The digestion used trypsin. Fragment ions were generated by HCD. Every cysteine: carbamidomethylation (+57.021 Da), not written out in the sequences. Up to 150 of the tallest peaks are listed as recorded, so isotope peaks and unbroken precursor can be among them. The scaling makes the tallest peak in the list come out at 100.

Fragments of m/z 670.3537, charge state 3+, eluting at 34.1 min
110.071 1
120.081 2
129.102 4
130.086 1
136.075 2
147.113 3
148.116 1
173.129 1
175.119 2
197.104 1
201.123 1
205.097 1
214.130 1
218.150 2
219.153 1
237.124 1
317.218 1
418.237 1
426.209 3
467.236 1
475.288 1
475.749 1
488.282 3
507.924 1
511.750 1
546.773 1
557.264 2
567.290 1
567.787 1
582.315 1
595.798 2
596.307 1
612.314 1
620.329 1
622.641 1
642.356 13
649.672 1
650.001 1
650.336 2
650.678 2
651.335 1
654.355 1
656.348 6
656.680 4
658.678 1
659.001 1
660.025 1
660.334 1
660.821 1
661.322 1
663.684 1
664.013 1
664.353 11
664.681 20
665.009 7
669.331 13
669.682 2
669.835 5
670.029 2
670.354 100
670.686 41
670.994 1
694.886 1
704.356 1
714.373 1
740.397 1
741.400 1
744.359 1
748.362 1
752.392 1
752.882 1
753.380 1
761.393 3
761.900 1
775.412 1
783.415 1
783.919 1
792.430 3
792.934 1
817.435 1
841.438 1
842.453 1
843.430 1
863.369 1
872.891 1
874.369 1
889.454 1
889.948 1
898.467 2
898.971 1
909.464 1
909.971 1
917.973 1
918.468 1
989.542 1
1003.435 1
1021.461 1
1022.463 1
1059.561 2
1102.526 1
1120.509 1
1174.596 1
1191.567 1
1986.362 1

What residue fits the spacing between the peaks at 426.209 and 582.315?
The peaks are 156.106 apart, matching arginine (R) with residue mass 156.101.

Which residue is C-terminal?
Arginine (R).

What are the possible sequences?
GRPDRPRDLELTDLAER 0.99

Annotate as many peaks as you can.
  175.119 y1
  197.104 b2-NH3
  205.097 b4-NH3++
  214.130 b2
  418.237 b7++
  426.209 b4
  467.236 b8-NH3++
  475.749 b8++
  488.282 y4
  582.315 b5
  664.353 precursor-H2O+++
  664.681 precursor-NH3+++
  665.009 precursor-NH3+++ isotope
  670.354 precursor+++
  670.686 precursor+++ isotope
  704.356 y6
  714.373 y12++
  752.392 b13-H2O++
  752.882 b13-NH3++
  753.380 b13-NH3++ isotope
  761.393 b13++
  761.900 b13++ isotope
  783.415 y13-H2O++
  783.919 y13-NH3++
  792.430 y13++
  792.934 y13++ isotope
  817.435 y7
  898.467 y15++
  898.971 y15++ isotope
  909.464 b16-NH3++
  909.971 b16-NH3++ isotope
  917.973 b16++
  918.468 b16++ isotope
  1059.561 y9
  1174.596 y10

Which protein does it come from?
Neurofascin (NFASC, O94856, Homo sapiens), residues 626 to 642 (other genes whose proteins hold it: 1).